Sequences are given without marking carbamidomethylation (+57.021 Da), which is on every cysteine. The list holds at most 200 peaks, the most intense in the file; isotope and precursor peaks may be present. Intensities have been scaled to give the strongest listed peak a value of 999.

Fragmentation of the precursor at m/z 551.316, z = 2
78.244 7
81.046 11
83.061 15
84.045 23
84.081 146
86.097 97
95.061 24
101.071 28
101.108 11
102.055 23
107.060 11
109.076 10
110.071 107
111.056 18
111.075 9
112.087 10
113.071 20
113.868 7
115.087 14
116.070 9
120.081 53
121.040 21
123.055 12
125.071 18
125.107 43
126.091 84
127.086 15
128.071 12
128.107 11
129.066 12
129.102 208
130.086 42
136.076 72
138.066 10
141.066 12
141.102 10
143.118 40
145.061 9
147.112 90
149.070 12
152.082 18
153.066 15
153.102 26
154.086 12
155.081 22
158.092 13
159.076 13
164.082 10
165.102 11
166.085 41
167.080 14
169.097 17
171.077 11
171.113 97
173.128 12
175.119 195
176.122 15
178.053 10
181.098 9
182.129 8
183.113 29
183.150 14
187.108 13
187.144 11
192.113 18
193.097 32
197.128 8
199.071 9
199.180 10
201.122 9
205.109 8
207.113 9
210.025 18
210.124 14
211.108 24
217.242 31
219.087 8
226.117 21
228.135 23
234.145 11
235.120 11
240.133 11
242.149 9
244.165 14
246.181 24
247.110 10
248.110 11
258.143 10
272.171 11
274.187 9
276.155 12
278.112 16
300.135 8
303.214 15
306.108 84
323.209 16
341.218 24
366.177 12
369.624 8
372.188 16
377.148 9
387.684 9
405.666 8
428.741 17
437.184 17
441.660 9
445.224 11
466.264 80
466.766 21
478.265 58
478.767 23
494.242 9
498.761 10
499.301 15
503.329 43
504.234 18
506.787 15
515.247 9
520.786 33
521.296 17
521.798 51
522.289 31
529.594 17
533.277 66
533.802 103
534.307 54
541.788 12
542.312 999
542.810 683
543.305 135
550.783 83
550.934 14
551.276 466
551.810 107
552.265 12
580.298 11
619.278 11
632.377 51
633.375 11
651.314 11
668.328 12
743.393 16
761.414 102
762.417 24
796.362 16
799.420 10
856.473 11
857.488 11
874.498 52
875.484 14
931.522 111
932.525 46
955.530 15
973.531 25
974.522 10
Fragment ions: 175.12 (y1 +R), 303.21 (y2 +K), 503.33 (y4 +SL), 632.38 (y5 +E), 761.41 (y6 +E), 874.50 (y7 +I), 931.52 (y8 +G), 466.26 (y8^2), 171.11 (b1 +(+42.01)-K), 228.14 (b2 +G), 341.22 (b3 +I), 799.42 (b7), 158.09 (y1-17), 210.12 (b2-18), 211.11 (b2-17), 323.21 (b3-18), 668.33 (b6-18), 143.12 (a1), 542.31 (prec-18^2), 173.13 (internal-SL-28), 183.11 (internal-SL-18), 201.12 (internal-SL), 84.05 (imm. E-18), 84.08 (imm. K-17), 86.10 (imm. L/I), 101.11 (imm. K), 102.06 (imm. E), 112.09 (imm. R-17), 176.12 (y1 iso1), 466.77 (y8^2 iso1), 542.81 (prec-18^2 iso1), 633.38 (y5 iso1), 762.42 (y6 iso1), 932.53 (y8 iso1)
Best hit: (+42.01)-KGIEESLKR (fairly confident)
Mods: acetylation on the N-terminus
Calculated monoisotopic mass: 1100.6190 Da
Intensity explained: 48%
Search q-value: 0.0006
Protein match: Hydroxyacyl-coenzyme A dehydrogenase, mitochondrial (Hadh, Q61425)
Precursor neutral mass: 1100.617 Da
Residues the ladder does not order: S6-L7

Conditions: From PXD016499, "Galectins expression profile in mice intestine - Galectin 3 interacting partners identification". The material is from Mus musculus. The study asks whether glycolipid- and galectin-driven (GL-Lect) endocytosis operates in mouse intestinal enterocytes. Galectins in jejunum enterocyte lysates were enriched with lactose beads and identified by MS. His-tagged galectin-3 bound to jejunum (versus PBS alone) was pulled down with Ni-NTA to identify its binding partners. The sample: strain: C57BL/6; material: jejunum enterocytes. Digestion of the proteins employed trypsin. The fragments were produced by HCD.